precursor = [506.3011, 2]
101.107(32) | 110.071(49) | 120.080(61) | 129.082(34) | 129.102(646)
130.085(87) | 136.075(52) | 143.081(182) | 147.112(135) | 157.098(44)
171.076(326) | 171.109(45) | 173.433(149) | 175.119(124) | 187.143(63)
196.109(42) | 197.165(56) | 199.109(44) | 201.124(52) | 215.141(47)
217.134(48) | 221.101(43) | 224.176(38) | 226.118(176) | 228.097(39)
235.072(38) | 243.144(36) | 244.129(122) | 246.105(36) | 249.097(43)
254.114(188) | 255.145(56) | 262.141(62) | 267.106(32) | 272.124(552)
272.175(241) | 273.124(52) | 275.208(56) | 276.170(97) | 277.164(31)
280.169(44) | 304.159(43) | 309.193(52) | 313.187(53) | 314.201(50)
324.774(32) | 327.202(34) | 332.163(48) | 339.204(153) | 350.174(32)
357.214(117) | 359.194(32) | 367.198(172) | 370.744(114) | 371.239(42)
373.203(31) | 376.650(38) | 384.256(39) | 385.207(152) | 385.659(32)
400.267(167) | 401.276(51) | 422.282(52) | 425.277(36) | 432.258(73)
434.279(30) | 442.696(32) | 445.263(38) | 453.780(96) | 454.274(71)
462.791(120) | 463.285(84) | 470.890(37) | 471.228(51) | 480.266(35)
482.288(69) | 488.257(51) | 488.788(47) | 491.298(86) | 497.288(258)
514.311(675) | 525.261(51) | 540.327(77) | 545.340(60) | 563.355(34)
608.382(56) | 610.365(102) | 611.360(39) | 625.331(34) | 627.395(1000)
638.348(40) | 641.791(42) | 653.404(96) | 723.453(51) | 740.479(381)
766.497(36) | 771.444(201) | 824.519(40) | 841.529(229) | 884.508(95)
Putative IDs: {"[+26.0157]-SGTLLNKPR": "85%"}
Mods: an acetaldehyde adduct on the N-terminus; Monoisotopic mass: 1010.5873 Da; Mass error: +0.4 ppm; Matched intensity: 50%; Protein: Cell shape-determining protein MreB (ppx, D5RDX3); Residues: 105-113; Taxon: Fusobacterium nucleatum; Measured neutral mass: 1010.588 Da
Matched peaks:
mz,ion
101.107,Imm-K
143.081,a2
171.076,b2
175.119,y1
187.143,internal TL-CO
215.141,internal TL
243.144,internal NK
244.129,a3
254.114,b3-H2O
255.145,y2-NH3
272.124,b3
272.175,y2
314.201,y5^2
357.214,a4
367.198,b4-H2O
370.744,y6^2
385.207,b4
400.267,y3
514.311,y4
610.365,y5-NH3
627.395,y5
723.453,y6-NH3
740.479,y6
841.529,y7

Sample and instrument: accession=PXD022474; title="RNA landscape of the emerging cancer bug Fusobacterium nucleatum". The specimen is from Fusobacterium nucleatum subsp. nucleatum ATCC 23726. Sample conditions: strain: ATCC 23726. enzyme=trypsin. Recorded with HCD fragmentation (instrument: Orbitrap Fusion).